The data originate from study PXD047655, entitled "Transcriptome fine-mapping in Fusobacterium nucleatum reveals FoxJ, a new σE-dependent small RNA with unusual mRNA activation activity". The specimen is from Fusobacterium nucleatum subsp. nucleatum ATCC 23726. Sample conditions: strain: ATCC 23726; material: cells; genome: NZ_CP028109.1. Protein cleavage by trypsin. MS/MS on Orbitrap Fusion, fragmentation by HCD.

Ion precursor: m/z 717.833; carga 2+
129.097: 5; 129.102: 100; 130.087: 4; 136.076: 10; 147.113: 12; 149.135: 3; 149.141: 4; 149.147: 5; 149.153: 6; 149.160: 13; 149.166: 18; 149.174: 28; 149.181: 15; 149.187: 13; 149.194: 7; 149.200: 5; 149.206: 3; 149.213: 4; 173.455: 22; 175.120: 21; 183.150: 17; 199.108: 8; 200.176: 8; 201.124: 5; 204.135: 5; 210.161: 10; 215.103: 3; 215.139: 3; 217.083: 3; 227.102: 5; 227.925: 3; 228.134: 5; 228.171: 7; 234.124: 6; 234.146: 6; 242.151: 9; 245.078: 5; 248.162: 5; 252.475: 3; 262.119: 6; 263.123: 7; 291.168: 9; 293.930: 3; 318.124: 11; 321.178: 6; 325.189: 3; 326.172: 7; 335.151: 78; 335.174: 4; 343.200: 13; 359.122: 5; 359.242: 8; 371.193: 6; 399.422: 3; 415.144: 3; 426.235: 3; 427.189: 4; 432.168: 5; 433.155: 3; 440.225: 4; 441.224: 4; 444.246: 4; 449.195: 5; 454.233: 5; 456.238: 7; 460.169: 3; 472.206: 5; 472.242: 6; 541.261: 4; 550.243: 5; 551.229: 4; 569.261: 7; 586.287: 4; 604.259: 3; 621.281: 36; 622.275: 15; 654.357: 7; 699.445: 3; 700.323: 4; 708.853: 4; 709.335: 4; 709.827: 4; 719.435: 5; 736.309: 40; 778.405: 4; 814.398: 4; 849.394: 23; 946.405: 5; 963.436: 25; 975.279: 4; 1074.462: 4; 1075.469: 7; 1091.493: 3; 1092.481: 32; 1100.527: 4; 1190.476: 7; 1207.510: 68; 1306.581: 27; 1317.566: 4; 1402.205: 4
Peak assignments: 175.120 [y1], 200.176 [a2], 210.161 [b2-18], 215.103 [int VD], 217.083 [int DE-28], 228.134 [int NL], 228.171 [b2], 245.078 [int DE], 318.124 [y2-17], 325.189 [b3-18], 326.172 [b3-17], 335.151 [y2], 343.200 [b3], 359.122 [int DEN], 432.168 [y3-17], 444.246 [a4], 449.195 [y3], 454.233 [b4-18], 472.206 [int DENL], 472.242 [b4], 550.243 [y4], 569.261 [b5-17], 586.287 [b5], 604.259 [y10^2], 621.281 [y5], 622.275 [b11-17^2], 736.309 [y6], 814.398 [b7], 849.394 [y7], 946.405 [y8-17], 963.436 [y8], 1074.462 [y9-18], 1092.481 [y9], 1100.527 [b10], 1190.476 [y10-17], 1207.510 [y10], 1306.581 [y11]
Rank 1: KVDENLN(+0.98)ATNC(+57.02)R (0.99)
Modified residues: deamidation on N7 and carbamidomethylation on C11
Theoretical neutral mass: 1433.6569 Da
Explained intensity: 51%
Bond coverage: 11 of 11
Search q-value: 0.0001
Protein match: CRISPR-associated regulatory protein, DevR family (cst2, D5RD29)
Position in protein: 71-82
Observed mass: 1433.651 Da